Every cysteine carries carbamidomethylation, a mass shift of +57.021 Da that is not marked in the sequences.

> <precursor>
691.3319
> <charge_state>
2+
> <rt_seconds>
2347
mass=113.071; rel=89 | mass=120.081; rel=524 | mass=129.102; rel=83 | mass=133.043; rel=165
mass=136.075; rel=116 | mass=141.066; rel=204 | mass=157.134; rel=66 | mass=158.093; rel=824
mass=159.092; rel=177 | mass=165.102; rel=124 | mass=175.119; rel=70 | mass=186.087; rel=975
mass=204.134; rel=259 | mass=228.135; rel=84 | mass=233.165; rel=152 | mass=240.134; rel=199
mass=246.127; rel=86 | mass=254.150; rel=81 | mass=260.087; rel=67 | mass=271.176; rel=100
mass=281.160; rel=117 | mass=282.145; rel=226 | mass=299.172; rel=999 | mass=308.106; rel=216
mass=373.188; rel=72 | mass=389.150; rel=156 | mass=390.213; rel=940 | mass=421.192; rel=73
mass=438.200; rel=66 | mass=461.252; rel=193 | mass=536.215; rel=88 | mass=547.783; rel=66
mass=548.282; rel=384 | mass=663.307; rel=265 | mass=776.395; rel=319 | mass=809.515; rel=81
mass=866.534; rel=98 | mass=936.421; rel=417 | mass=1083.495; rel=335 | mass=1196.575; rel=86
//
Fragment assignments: none made
Top candidate: unidentified

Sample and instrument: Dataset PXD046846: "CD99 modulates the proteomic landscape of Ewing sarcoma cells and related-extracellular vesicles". Derived from Homo sapiens. Vesicles precipitated from 24 h conditioned medium (vesicle-depleted serum) with ExoQuick-TC, desalted, RIPA lysis, acetone precipitation, reduction/alkylation, trypsin digestion; C18 UHPLC, Q Exactive Plus, positive mode, data-dependent top 10 HCD, label-free MaxQuant quantification. Recorded for this sample: strain: TC-71; material: extracellular vesicles from cell culture medium; health: Ewing sarcoma; medium: IMDM with 10% vesicle-depleted fetal bovine serum; time: 24 h conditioning; extract: RIPA lysate, tryptic digest. Peptides were produced with trypsin as the protease.